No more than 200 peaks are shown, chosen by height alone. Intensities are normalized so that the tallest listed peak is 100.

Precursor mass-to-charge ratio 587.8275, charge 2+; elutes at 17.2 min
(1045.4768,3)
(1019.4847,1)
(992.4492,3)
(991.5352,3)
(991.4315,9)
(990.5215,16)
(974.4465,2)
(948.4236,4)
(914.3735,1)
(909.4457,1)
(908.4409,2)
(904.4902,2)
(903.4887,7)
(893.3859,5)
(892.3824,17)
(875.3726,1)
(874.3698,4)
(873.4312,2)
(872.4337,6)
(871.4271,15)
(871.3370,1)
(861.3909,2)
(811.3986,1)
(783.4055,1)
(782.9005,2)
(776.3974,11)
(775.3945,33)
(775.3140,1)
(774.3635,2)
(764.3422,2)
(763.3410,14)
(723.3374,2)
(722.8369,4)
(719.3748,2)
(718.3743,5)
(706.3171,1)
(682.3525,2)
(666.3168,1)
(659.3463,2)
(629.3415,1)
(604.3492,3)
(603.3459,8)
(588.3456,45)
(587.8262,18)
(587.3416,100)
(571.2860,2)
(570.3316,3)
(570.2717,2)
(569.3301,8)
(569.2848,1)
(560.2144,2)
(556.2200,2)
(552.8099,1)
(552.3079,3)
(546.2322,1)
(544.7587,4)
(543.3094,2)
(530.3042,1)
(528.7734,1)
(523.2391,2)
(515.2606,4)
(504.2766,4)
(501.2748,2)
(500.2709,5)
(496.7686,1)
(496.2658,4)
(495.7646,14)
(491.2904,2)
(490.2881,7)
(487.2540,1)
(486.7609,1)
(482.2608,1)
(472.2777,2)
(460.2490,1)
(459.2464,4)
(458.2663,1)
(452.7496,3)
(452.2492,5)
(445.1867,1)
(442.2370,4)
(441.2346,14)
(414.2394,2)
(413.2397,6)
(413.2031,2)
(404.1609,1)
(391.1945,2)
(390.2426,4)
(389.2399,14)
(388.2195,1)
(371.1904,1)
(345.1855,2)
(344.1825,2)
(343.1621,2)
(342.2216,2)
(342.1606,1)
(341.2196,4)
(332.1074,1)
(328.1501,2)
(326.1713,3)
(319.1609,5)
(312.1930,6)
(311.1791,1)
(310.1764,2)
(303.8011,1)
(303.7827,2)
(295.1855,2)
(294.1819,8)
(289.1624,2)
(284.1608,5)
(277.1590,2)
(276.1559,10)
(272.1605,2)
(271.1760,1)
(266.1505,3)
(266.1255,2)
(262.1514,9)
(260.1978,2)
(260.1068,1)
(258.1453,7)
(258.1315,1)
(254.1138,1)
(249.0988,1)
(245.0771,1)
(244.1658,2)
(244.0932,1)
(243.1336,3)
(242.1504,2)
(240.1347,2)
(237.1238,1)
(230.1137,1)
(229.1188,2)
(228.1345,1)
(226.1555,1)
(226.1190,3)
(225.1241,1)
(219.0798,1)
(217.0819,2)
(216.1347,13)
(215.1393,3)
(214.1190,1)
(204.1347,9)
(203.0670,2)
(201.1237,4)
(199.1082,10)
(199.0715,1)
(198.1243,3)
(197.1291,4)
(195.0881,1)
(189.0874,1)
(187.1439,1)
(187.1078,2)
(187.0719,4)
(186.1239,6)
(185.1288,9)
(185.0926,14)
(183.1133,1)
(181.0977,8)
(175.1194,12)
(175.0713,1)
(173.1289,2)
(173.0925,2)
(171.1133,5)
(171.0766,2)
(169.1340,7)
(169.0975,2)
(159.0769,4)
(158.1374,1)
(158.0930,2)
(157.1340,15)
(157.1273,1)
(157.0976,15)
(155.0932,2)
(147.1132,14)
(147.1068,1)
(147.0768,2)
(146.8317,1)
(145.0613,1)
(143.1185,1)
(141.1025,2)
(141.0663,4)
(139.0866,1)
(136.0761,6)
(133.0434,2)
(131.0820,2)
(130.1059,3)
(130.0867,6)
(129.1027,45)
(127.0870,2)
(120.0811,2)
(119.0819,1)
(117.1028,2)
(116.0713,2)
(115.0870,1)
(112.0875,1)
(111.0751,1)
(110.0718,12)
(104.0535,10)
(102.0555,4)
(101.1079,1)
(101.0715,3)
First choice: ALSKGDVLESR, near certain
Modifications: none | Chemical formula: C49H87N15O18 | Source protein: Tropomyosin-2-like (LOC116301538, A0A6P8IIC1) | Stretches of unproven order: none
Annotated peaks: 101.1079 is K immonium, 102.0555 is E immonium, 112.0875 is R-NH3 immonium, 157.1340 is a(2), 158.0930 is y(1)-NH3, 158.1374 is a(2) 13C, 175.1194 is y(1), 185.1288 is b(2), 244.1658 is a(3), 262.1514 is y(2), 272.1605 is b(3), 391.1945 is y(3), 452.2492 is y(8)²⁺, 452.7496 is y(8)²⁺ 13C, 486.7609 is y(9)-H2O²⁺, 487.2540 is y(4)-NH3, 495.7646 is y(9)²⁺, 496.2658 is y(9)²⁺ 13C, 496.7686 is y(9)²⁺ 13C2, 504.2766 is y(4), 552.3079 is y(10)²⁺, 552.8099 is y(10)²⁺ 13C, 587.8262 is p²⁺, 603.3459 is y(5), 604.3492 is y(5) 13C, 718.3743 is y(6), 719.3748 is y(6) 13C, 775.3945 is y(7), 776.3974 is y(7) 13C, 903.4887 is y(8), 904.4902 is y(8) 13C, 990.5215 is y(9)
Apparently also in the isolation window: MPSSC(+57.02)VPENR (2+, m/z 588.76): 289.1624 is y(2), 515.2606 is y(4), 861.3909 is y(7), 948.4236 is y(8), 1045.4768 is y(9)

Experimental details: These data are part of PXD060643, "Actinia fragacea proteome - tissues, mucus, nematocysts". The sample comes from Actinia fragacea. Experimental condition: extract: SDT buffer protein extract, trypsin digest. enzyme=trypsin. Mass spectrometer: Q Exactive HF. Fragmentation method: HCD.